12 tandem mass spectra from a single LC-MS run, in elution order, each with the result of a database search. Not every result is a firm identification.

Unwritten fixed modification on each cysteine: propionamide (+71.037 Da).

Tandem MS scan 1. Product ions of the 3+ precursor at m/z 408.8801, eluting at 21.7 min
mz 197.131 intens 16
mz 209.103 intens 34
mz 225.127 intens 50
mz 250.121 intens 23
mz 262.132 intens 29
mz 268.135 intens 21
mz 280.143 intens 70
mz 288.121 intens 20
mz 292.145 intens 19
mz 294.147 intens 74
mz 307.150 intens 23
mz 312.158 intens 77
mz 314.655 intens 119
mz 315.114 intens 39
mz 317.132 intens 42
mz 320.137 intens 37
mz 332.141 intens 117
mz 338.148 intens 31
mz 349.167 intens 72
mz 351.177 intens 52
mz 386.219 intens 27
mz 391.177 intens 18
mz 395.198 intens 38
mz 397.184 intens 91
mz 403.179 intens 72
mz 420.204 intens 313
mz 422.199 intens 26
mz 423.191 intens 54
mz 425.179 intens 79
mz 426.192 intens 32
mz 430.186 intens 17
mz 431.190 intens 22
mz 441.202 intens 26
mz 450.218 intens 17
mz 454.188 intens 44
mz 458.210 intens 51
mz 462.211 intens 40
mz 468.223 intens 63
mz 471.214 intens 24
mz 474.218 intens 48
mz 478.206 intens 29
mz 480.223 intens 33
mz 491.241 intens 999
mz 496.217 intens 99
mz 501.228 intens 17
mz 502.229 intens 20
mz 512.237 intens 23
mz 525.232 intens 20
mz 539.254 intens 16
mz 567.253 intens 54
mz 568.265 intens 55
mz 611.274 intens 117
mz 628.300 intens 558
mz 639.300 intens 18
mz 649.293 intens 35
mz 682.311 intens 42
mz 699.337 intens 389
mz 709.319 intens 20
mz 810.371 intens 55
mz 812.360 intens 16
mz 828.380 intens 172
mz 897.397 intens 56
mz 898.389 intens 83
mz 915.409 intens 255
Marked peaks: 491.241: y4, 628.300: y5, 699.337: y6, 420.204: y3, 915.409: y8, 828.380: y7, 314.655: y5^2, 332.141: y2-NH3, 611.274: y5-NH3, 898.389: y8-NH3, 425.179: int. SEAH, 349.167: y2, 403.179: y3-NH3, 280.143: int. AHA, 897.397: y8-H2O, 810.371: y7-H2O, 351.177: int. AHAA, 458.210: y8^2, 474.218: y4-NH3, 454.188: int. HAAC, 682.311: y6-NH3, 320.137: int. EAH-H2O, 209.103: int. AH, 338.148: int. EAH, 288.121: int. SEA, 197.131: b2
Peptide matches:
  LT[-18.0106]LSEAHAACR [high]
Mods: dehydration on T2
Molecular formula: C51H85N17O16S
Intensity explained: 74%
Species: Homo sapiens
Order not fixed by the main ion series: L1-T2, C10-R11

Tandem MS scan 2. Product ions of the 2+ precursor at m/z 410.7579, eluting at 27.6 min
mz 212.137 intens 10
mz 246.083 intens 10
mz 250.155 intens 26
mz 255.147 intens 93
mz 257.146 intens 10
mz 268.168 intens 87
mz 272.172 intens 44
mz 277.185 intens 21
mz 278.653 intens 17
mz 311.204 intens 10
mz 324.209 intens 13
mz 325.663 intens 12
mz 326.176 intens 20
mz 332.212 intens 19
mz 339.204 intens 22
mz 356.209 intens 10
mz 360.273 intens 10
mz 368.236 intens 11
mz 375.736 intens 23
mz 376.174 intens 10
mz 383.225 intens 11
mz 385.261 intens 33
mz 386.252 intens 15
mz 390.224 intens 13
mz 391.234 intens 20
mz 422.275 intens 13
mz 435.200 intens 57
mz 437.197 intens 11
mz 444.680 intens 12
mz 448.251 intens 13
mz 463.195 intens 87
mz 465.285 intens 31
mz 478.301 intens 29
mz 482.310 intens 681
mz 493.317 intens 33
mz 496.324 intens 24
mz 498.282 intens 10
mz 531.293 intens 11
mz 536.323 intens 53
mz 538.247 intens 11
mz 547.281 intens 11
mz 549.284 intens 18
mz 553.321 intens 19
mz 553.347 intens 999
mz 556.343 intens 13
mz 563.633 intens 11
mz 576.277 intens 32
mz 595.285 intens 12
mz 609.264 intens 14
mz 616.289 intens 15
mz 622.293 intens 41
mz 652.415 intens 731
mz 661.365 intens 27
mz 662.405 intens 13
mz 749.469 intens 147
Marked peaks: 553.347: y5, 652.415: y6, 482.310: y4, 749.469: y7, 255.147: y2-NH3, 268.168: b3, 536.323: y5-NH3, 272.172: y2, 385.261: y3, 465.285: y4-NH3, 478.301: int. PVAPL, 250.155: b3-H2O, 339.204: b4
Peptide matches:
  APVAPLPR [very high]
Mods: none
Molecular formula: C38H65N11O9
Intensity explained: 79%
Species: Homo sapiens
Peptide ends: one end was not made by the enzyme
Order not fixed by the main ion series: P7-R8

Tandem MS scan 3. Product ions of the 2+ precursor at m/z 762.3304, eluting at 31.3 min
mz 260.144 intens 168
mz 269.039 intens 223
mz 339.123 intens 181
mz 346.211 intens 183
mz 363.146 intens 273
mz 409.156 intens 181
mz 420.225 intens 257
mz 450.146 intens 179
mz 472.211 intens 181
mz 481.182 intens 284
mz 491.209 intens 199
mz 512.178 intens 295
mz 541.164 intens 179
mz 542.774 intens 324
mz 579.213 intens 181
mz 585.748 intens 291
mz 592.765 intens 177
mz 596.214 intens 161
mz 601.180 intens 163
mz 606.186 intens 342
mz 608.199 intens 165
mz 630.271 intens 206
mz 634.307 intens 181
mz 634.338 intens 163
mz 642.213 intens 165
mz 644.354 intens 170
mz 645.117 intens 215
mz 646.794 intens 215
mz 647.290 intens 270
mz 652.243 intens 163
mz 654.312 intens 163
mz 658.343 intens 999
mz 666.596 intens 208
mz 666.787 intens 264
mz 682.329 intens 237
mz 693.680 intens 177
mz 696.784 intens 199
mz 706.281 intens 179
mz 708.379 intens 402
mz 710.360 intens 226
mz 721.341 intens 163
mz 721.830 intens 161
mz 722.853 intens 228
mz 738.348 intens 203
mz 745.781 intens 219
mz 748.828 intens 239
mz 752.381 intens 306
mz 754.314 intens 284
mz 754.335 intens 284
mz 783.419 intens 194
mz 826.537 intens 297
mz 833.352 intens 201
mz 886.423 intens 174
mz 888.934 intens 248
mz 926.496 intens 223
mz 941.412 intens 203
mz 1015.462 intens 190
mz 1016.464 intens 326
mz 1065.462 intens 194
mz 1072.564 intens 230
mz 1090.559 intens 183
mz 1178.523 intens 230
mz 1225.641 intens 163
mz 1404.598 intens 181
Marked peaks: 658.343: y6, 647.290: y11^2 M+1, 666.787: y12-NH3^2, 1178.523: y10, 646.794: y11^2, 1015.462: y9
Peptide matches:
  CGNYNQDPADDLK [moderate]

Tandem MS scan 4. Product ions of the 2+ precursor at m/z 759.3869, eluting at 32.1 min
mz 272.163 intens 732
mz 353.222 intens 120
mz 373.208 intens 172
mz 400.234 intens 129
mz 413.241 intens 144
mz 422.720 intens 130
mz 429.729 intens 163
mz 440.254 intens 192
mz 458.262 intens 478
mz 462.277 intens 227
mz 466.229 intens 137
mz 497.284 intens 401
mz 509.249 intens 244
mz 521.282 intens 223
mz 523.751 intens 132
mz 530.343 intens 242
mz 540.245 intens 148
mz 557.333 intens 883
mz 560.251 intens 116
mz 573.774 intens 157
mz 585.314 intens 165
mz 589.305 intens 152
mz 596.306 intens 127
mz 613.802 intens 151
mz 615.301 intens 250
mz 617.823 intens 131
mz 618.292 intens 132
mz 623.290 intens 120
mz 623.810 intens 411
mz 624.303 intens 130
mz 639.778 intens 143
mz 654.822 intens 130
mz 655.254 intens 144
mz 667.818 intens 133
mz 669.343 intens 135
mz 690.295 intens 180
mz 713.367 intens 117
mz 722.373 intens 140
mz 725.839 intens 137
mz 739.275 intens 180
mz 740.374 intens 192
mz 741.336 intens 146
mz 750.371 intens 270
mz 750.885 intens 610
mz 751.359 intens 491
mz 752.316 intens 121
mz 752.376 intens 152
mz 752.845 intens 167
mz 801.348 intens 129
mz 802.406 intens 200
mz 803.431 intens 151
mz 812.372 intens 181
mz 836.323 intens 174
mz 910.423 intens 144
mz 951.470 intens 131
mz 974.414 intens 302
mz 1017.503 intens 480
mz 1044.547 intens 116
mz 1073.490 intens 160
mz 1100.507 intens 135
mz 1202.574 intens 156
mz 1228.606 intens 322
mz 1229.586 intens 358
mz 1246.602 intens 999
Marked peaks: 1246.602: b11, 557.333: b5, 272.163: y3, 750.885: parent-NH3^2, 1017.503: b9, 458.262: b4, 623.810: b11^2, 1229.586: b11-NH3, 1228.606: b11-H2O, 750.371: parent-H2O^2, 615.301: b11-NH3^2, 509.249: b9^2, 802.406: b7, 440.254: b4-H2O, 373.208: y4, 713.367: b13-NH3^2
Peptide matches:
  KTEVVMNSQQTPVG [moderate]

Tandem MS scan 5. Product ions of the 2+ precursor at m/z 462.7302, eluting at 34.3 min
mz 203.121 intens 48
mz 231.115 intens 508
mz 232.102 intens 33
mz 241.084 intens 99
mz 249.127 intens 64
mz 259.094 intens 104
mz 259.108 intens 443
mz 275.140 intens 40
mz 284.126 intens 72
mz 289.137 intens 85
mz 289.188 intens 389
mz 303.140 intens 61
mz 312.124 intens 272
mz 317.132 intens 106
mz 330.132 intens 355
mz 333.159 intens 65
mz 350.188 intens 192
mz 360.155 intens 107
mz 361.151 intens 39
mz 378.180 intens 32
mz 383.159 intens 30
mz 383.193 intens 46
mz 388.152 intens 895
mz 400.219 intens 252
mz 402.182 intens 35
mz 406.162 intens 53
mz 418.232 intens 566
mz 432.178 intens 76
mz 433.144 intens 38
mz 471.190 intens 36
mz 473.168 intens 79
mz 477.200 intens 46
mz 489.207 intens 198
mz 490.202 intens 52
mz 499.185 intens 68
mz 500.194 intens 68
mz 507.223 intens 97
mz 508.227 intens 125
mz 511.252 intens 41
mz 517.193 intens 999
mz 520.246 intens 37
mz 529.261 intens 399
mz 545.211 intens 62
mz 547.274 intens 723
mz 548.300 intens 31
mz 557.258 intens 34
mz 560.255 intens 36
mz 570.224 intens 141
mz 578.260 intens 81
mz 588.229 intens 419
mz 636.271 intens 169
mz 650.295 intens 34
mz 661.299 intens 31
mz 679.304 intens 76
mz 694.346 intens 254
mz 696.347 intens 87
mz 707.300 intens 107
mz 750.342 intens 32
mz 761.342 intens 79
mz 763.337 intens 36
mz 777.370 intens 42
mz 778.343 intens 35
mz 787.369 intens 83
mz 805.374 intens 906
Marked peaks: 388.152: int. FEE-H2O, 547.274: y5, 418.232: y4, 231.115: b2, 529.261: y5-H2O, 289.188: y3, 330.132: int. EEA, 694.346: y6, 400.219: y4-H2O, 489.207: b4-H2O, 350.188: a3, 636.271: b5, 707.300: b6, 360.155: int. T[-18.0106]FE, 507.223: b4, 406.162: int. FEE, 203.121: a2, 477.200: int. FEEA, 777.370: y7, 778.343: b7, 378.180: b3
Peptide matches:
  FT[-18.0106]FEEAAK [high]
Mods: dehydration on T2
Molecular formula: C44H61N9O13
Intensity explained: 50%
Species: Homo sapiens
Order not fixed by the main ion series: none

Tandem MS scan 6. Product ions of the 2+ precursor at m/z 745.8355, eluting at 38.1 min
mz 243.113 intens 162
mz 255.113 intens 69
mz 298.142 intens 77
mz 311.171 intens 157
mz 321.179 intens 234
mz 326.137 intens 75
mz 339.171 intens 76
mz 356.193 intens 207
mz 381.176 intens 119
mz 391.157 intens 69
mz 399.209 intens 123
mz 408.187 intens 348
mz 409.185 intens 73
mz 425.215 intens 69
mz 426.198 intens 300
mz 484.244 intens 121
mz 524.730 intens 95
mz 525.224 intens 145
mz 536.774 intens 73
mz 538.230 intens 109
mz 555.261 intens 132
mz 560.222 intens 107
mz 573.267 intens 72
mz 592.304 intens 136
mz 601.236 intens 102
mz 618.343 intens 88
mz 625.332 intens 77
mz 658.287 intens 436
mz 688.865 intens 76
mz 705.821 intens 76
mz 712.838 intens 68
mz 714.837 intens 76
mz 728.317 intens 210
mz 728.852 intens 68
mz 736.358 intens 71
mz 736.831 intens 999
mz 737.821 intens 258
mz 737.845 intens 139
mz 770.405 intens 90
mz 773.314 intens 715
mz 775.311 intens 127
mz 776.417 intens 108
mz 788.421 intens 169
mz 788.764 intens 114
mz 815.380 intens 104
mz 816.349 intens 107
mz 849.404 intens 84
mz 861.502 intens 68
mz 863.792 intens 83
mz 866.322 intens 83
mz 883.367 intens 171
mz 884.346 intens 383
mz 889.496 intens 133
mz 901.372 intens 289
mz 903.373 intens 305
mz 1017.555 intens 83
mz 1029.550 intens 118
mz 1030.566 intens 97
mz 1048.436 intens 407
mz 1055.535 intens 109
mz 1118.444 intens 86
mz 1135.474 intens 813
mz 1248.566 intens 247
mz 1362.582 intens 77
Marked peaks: 736.831: parent-H2O^2, 1135.474: y9, 773.314: y6, 658.287: y5, 1048.436: y8, 884.346: y7-NH3, 426.198: b4-NH3, 901.372: y7, 1248.566: y10, 321.179: y3, 356.193: b3, 883.367: y7-H2O, 243.113: b2, 484.244: y4, 816.349: b7-NH3, 815.380: b7-H2O, 524.730: y8^2, 1118.444: y9-NH3, 1362.582: y11, 339.171: b3-NH3, 573.267: b5-NH3, 425.215: b4-H2O
Peptide matches:
  QNLSFQDCYSSK [very high]
Mods: only the fixed ones
Molecular formula: C63H95N17O23S
Intensity explained: 56%
Species: Homo sapiens
Peptide ends: one end was not made by the enzyme
Order not fixed by the main ion series: S10-K12

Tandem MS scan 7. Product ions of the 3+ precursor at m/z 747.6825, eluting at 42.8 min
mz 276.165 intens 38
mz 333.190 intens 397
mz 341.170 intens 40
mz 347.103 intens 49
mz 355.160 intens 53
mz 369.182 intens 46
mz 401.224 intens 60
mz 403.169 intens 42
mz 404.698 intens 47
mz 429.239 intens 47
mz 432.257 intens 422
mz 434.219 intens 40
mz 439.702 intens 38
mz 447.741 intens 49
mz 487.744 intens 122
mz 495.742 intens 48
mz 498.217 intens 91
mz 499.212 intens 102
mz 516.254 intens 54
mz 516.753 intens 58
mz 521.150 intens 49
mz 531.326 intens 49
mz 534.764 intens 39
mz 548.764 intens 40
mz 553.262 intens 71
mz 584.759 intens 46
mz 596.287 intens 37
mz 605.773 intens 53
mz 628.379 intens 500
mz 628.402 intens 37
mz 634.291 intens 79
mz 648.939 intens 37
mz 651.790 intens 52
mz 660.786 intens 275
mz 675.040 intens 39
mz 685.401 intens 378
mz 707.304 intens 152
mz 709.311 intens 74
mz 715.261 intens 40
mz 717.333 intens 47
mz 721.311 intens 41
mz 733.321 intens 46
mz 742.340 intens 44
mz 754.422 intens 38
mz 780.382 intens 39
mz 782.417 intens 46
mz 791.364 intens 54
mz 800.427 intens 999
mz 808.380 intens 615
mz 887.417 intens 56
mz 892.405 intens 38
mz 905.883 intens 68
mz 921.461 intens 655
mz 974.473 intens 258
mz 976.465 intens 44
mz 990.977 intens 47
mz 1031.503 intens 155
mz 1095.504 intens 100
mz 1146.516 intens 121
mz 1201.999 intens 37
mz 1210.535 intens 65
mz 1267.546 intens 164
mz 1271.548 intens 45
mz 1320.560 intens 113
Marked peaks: 800.427: y8, 921.461: b8, 808.380: b7, 628.379: y6, 432.257: y4, 333.190: y3, 685.401: y7, 660.786: y12^2, 974.473: y9, 1267.546: b11, 1031.503: y10, 487.744: y9^2, 1146.516: y11, 1320.560: y12, 1095.504: b9, 498.217: b4, 634.291: b11^2, 709.311: b6, 1210.535: b10, 516.753: y10^2 M+1, 516.254: y10^2, 791.364: b7-NH3, 605.773: b10^2, 355.160: b6^2, 651.790: y12-H2O^2, 531.326: y5, 347.103: int. CDG, 521.150: int. CDGC, 717.333: y13^2, 404.698: b7^2, 782.417: y8-H2O, 721.311: b12^2, 434.219: b4-CH4SO, 780.382: a7, 276.165: y2
Peptide matches:
  NM[+15.9949]VHPNVICDGCN[+0.9840]GPVVGTR [high]
  NMVH[+15.9949]PNVICDGCN[+0.9840]GPVVGTR [very low]
Mods: oxidation on M2 and deamidation on N13
Molecular formula: C91H149N29O31S3
Intensity explained: 81%
Species: Homo sapiens
Order not fixed by the main ion series: N1-H4, P5-N6, T19-R20

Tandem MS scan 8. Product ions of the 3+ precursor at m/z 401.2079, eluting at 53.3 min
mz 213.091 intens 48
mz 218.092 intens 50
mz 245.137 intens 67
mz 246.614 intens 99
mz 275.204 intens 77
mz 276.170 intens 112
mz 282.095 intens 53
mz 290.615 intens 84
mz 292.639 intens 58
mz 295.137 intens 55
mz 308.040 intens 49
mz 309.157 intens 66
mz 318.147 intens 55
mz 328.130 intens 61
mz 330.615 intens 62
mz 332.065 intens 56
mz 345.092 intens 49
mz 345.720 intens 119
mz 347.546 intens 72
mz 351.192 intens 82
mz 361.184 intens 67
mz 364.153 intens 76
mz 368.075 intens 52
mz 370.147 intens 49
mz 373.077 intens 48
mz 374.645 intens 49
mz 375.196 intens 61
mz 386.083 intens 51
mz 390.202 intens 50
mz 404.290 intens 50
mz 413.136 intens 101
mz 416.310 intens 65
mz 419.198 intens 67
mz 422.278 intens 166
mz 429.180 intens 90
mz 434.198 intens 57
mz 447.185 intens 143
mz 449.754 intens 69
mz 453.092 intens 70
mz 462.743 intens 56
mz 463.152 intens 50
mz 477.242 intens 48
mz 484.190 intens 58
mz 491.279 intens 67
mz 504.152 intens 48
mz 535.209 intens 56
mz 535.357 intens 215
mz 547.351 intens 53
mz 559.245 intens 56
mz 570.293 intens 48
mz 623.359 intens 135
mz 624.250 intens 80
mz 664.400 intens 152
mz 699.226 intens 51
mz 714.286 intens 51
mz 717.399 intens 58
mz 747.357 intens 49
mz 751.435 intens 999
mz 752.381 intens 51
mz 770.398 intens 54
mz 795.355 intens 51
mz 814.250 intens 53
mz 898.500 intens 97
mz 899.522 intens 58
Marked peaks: 751.435: y6, 535.357: y4, 422.278: y3, 664.400: y5, 898.500: y7, 275.204: y2, 449.754: y7^2, 390.202: int. EIF
Peptide matches:
  N[+0.9840]STFSEIFKK [high]
  NSTFSEIFKK at M+1 [very low]
Mods: deamidation on N1
Molecular formula: C55H84N12O18
Intensity explained: 33%
Species: Homo sapiens
Order not fixed by the main ion series: N1-T3

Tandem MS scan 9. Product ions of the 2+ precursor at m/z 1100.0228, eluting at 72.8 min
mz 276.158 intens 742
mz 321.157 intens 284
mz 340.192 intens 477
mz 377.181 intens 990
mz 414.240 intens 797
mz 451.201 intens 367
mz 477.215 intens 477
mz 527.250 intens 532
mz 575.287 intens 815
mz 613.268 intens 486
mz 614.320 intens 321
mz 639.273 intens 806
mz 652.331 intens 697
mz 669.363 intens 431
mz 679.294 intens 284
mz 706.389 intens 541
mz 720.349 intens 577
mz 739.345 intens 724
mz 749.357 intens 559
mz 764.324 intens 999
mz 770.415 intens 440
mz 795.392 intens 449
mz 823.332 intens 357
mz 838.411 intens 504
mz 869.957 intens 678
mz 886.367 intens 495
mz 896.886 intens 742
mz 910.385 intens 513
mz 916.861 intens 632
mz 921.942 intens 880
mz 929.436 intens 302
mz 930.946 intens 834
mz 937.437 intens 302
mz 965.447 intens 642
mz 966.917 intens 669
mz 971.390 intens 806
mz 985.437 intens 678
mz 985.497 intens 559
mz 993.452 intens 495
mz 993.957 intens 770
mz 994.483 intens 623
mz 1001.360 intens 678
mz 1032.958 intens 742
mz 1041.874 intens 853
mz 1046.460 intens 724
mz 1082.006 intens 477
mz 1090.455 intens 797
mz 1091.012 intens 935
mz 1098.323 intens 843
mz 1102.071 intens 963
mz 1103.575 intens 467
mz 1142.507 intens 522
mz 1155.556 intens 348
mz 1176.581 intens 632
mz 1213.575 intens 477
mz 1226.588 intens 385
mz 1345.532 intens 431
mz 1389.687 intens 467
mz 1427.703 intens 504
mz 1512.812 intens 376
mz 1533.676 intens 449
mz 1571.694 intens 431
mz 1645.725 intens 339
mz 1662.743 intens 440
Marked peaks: 1091.012: parent-NH3^2, 575.287: y5, 639.273: b5, 739.345: b13-H2O^2, 795.392: b6
Peptide matches:
  FM[+15.9949]KDTRPPFTNSGQPESSR at M+1 [low]

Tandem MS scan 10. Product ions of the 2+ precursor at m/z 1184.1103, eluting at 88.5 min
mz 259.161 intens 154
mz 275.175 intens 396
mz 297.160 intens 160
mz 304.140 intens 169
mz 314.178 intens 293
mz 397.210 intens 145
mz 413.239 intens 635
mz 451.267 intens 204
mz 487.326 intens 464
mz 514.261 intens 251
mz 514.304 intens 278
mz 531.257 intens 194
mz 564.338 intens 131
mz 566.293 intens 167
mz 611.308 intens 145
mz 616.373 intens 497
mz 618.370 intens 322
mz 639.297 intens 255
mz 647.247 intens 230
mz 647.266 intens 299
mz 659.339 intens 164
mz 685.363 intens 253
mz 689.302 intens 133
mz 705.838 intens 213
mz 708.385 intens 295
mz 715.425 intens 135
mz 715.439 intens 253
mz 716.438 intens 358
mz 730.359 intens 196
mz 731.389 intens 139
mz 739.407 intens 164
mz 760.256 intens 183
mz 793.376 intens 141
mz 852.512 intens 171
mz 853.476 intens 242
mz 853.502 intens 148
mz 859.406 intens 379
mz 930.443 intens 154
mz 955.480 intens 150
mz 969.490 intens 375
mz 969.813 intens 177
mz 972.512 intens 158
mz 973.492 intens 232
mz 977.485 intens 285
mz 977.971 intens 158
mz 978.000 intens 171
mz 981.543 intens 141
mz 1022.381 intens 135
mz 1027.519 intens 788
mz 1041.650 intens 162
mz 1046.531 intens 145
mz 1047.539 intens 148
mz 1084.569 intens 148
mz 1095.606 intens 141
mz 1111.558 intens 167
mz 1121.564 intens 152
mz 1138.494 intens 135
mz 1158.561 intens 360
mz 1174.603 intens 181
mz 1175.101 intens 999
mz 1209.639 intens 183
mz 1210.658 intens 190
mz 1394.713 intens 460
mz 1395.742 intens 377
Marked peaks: 1175.101: parent-NH3^2, 413.239: b4, 616.373: y5, 487.326: y4, 1394.713: y12, 275.175: y2, 859.406: b8, 716.438: y6 M+1, 977.485: y17^2, 715.439: y6, 730.359: b7, 1209.639: y10, 1174.603: parent-H2O^2, 1046.531: b19^2, 981.543: y8
Peptide matches:
  EAIVTSEELGQDLEHVEVLQK at M+1 [moderate]

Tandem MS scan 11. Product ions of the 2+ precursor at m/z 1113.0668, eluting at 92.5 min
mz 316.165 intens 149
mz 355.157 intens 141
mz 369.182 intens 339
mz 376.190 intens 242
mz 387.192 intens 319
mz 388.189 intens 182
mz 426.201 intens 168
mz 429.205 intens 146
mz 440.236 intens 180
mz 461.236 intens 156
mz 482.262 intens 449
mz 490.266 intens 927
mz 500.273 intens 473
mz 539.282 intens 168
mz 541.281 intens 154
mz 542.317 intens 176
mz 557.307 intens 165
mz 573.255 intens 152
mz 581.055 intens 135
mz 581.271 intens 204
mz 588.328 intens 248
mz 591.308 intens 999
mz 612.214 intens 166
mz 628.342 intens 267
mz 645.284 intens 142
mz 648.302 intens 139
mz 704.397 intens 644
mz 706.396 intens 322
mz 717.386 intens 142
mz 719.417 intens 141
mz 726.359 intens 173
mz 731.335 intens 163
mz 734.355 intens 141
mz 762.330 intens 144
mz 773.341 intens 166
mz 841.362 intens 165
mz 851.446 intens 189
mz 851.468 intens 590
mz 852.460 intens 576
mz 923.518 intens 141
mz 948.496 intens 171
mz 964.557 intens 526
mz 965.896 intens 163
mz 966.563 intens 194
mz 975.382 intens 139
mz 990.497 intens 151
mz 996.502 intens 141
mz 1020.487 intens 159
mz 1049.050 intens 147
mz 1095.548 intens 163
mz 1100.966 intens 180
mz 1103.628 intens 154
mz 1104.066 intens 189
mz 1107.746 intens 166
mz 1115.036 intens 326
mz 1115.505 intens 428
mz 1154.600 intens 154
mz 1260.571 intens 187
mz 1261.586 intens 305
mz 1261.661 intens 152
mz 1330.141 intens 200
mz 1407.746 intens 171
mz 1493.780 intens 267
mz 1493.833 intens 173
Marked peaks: 591.308: y5, 490.266: y4, 704.397: y6, 851.468: y7, 964.557: y8, 500.273: b5, 482.262: b5-H2O, 369.182: b4-H2O, 387.192: b4, 1261.586: b12, 1104.066: parent-H2O^2, 1407.746: y12, 539.282: b6-H2O, 557.307: b6, 731.335: b7
Peptide matches:
  IADSIGCSTN[+0.9840]NILFLTDVTR [low]
  IADSIGCSTNN[+0.9840]ILFLTDVTR [very low]
Species: Homo sapiens

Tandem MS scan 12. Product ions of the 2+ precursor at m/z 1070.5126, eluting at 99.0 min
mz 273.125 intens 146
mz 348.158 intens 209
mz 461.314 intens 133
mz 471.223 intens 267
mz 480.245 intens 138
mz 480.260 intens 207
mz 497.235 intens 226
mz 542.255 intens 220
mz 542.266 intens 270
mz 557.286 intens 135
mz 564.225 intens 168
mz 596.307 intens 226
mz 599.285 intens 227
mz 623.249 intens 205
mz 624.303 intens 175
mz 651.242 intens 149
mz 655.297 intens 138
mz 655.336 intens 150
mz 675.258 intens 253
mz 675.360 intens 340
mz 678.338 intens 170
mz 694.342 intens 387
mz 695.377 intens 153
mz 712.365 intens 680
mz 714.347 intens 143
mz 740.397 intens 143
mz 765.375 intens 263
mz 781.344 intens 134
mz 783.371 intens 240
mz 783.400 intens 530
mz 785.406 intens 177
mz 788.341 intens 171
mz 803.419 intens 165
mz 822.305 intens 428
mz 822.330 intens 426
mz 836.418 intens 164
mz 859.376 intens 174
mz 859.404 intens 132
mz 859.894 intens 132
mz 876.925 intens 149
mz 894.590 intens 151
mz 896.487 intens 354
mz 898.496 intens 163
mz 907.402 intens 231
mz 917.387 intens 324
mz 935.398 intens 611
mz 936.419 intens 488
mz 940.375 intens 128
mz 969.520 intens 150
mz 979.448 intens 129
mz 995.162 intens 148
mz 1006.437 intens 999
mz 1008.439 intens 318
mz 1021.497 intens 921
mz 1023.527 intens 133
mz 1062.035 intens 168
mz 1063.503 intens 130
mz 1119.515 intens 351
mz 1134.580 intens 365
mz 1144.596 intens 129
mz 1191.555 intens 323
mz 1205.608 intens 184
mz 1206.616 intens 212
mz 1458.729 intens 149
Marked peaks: 1006.437: b9, 1021.497: y11, 935.398: b8, 822.305: b7, 694.342: y7, 1134.580: y12, 1119.515: b10, 917.387: b8-H2O, 765.375: y8, 907.402: a8, 1206.616: y13 M+1, 1205.608: y13, 836.418: y9, 480.245: y5
Peptide matches:
  FDTEEEAIAIANAADVGLAGY [high]
Mods: none
Molecular formula: C94H142N22O35
Intensity explained: 34%
Species: Homo sapiens
Peptide ends: one end was not made by the enzyme
Order not fixed by the main ion series: F1-A7, A11-N12, D15-V16, G17-Y21

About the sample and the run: The sample under study is from Homo sapiens. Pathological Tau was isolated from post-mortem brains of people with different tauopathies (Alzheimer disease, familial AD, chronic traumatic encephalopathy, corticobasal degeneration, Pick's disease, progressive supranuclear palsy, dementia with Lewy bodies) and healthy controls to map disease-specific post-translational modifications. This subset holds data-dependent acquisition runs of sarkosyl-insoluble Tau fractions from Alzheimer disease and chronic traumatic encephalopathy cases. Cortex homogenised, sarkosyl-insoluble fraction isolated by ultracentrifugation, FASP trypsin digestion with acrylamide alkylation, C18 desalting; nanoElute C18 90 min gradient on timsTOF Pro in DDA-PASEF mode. Sample details: material: cerebral cortex; clinical group: Alzheimer disease; extract: sarkosyl-insoluble fraction. Peptides were generated by digestion with trypsin. The experiment used timsTOF Pro as its mass spectrometer.